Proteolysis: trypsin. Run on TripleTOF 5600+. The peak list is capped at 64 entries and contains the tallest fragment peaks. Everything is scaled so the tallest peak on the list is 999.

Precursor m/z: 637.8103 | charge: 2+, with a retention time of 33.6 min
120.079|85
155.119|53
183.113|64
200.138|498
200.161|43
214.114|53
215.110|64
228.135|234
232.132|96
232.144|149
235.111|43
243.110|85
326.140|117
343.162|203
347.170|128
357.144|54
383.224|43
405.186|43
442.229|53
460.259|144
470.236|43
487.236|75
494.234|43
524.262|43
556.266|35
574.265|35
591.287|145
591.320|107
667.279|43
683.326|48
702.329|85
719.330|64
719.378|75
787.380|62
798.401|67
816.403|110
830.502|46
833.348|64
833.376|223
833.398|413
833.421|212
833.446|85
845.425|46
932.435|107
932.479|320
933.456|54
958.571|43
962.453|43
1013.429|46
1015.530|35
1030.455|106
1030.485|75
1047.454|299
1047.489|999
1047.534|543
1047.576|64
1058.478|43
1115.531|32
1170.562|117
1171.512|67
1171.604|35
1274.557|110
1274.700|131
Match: NIDVNQMIDGR
Estimated probability: 99%
Close rivals: n/a
Mods: none | Calculated mass: 1273.6085 Da | Error: -1.9 ppm | Explained intensity: 51% | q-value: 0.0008 | Residues whose order the peaks leave open: N1-I2, G10-R11
Peaks accounted for: a2 = 200.138; y2-NH3 = 215.110; b2 = 228.135; y2 = 232.144; int NQ = 243.110; b3-NH3 = 326.140; b3 = 343.162; y3 = 347.170; b4 = 442.229; y4 = 460.259; int NQMI = 487.236; b5 = 556.266; y5-NH3 = 574.265; y5 = 591.287; y6-NH3 = 702.329; y7 = 833.398; y8 = 932.479; y9-NH3 = 1030.455; y9 = 1047.489